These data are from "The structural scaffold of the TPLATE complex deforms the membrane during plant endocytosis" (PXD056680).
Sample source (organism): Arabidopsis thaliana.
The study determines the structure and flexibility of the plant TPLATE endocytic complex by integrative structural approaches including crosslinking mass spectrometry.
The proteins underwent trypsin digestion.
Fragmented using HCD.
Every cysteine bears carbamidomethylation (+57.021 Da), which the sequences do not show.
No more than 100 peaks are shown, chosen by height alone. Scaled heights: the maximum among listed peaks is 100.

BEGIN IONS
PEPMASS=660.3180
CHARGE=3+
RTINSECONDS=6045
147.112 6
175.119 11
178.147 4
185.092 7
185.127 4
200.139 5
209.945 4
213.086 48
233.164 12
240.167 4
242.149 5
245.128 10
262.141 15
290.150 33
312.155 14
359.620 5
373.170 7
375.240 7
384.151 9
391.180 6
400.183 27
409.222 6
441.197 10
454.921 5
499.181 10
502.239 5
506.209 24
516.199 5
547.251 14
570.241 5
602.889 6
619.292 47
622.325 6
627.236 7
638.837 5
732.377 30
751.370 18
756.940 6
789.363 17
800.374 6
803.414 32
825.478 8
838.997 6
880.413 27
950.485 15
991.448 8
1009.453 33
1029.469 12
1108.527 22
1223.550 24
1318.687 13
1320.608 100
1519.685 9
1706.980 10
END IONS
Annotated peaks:
ion	m/z
y1 +K	147.112
y2 +D	262.141
y3 +E	391.180
y4 +D	506.209
y5 +L	619.292
y6 +I	732.377
y7 +A	803.414
y8 +F	950.485
y13	1519.685
b3 +AAF	290.150
b10	1029.469
y3-18	373.170
int(GPND)	384.151
Possible peptides:
* AAFIGPNDDQFAILDEDK | 0.99
Theoretical neutral mass: 1977.9320 Da; Matched intensity: 31%; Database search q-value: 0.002; Cleavage: one end was not made by the enzyme; Order not fixed by the main ion series: A1-F3, I4-G5, P6-Q10